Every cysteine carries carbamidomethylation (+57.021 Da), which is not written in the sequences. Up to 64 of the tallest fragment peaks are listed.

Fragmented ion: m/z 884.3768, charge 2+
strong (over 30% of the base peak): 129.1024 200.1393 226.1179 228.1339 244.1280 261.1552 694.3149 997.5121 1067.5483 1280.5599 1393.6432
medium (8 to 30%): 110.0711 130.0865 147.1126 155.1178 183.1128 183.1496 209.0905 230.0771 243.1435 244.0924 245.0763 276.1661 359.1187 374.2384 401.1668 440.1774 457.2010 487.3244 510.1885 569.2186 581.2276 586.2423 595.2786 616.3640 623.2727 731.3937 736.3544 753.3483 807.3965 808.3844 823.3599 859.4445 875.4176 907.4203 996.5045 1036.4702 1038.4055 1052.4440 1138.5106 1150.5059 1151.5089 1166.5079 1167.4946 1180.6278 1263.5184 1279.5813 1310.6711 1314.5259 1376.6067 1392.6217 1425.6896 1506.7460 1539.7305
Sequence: DQPIFENTDDMADTR
Reliability: probable, 90%
Modifications: none | Calculated monoisotopic mass: 1766.7417 Da | Precursor error: -1.5 ppm | Share of listed intensity explained: 6% | Organism: Apis mellifera
Fragment ions:
244.0924	b(2)
276.1661	y(2)
1038.4055	y(9)
1314.5259	y(11)
Probably co-isolated: NLNDEIAHQDELINK/2 at m/z 883.44, with y(1) 147.1126, b(2) 228.1339, y(2) 261.1552, y(3) 374.2384, b(4) 457.2010, y(4) 487.3244, b(5) 586.2423, y(5) 616.3640, y(6) 731.3937, y(8) 996.5045, y(9) 1067.5483, b(10) 1150.5059, y(10) 1180.6278

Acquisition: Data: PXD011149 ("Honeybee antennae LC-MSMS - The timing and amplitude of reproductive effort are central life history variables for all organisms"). The biological source of the sample is Apis mellifera. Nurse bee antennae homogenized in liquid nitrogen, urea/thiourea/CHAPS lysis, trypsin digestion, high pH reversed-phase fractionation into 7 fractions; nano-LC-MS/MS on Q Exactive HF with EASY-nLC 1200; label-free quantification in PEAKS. Enzyme: trypsin.